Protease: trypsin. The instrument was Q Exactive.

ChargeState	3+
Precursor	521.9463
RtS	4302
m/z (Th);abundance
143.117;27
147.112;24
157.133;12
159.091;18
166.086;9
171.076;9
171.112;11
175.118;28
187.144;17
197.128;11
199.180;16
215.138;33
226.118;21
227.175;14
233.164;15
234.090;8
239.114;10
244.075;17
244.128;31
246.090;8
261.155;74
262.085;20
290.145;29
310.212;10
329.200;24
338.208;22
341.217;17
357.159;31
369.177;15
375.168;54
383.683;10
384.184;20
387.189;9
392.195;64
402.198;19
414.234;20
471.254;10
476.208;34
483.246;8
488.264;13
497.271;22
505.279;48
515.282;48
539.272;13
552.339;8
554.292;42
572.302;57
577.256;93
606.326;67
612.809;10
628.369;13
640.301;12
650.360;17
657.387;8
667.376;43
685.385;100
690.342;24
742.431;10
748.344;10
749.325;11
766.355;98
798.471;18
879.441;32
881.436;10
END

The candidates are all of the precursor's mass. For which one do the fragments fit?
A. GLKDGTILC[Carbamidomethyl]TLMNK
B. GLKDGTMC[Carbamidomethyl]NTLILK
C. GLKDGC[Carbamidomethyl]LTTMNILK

A, which is GLKDGTILC[Carbamidomethyl]TLMNK.

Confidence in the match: 99%
Explained peaks: 147.112 [y1], 261.155 [y2], 392.195 [y3], 505.279 [y4], 606.326 [y5], 766.355 [y6], 383.683 [y6(2+)], 879.441 [y7], 171.112 [b2], 414.234 [b4], 471.254 [b5], 572.302 [b6], 685.385 [b7], 798.471 [b8], 244.128 [y2-NH3], 375.168 [y3-NH3], 748.344 [y6-H2O], 749.325 [y6-NH3], 554.292 [b6-H2O], 667.376 [b7-H2O], 143.117 [a2], 657.387 [a7], 187.144 [internal-TI-CO], 197.128 [internal-TI-H2O], 199.180 [internal-IL-CO], 215.138 [internal-TI], 227.175 [internal-IL], 234.090 [internal-C[Carbamidomethyl]T-CO], 244.075 [internal-C[Carbamidomethyl]T-H2O], 246.090 [internal-MN], 262.085 [internal-C[Carbamidomethyl]T], 387.189 [internal-DGTI], 402.198 [internal-KDGT]